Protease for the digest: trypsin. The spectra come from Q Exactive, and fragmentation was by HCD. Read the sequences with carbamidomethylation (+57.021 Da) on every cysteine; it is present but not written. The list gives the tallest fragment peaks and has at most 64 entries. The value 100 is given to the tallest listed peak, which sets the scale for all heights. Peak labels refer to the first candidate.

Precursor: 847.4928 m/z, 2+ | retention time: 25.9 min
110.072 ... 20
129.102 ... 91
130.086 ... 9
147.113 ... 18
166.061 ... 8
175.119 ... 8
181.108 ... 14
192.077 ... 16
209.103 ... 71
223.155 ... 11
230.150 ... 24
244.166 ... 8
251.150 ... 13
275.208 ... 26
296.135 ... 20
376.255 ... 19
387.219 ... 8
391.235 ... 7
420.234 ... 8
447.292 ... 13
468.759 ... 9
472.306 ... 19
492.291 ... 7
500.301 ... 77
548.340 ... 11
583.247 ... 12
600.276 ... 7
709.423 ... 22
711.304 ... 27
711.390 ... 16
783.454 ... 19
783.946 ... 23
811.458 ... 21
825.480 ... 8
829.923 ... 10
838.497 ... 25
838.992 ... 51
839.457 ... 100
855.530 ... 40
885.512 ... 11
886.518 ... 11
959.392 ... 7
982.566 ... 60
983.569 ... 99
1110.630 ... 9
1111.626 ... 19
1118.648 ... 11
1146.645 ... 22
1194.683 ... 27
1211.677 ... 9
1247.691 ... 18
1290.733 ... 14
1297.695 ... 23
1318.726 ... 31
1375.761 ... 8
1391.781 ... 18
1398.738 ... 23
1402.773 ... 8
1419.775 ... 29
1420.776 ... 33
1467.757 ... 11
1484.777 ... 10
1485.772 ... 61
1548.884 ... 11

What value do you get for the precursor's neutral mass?
Result 1692.971 Da; calc: (m/z − 1.00728) × 2.

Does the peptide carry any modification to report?
Modifications to report: none.

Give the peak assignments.
y1 +K	147.11
y2 +K	275.21
y3 +T	376.26
y4 +A	447.29
y5 +T	548.34
y8 +PPL	855.53
y11 +PNQ	1194.68
b3 +RMV	387.22
b4 +I	500.30
b6 +PN	711.39
b7 +Q	839.46
b7^2	420.23
b8^2 +P	468.76
b10 +PL	1146.65
b11 +T	1247.69
b12 +A	1318.73
b13 +T	1419.78
y1-H2O	129.10
y1-NH3	130.09
y12-NH3	1290.73
a4	472.31
a7	811.46
a10	1118.65
a13	1391.78
internal TK	230.15
b13 M+1	1420.78

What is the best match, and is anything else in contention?
RMVIPNQPPLTATKK - 0.99

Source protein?
Lipoma-preferred partner (LPP, Q93052), residues 163 to 177.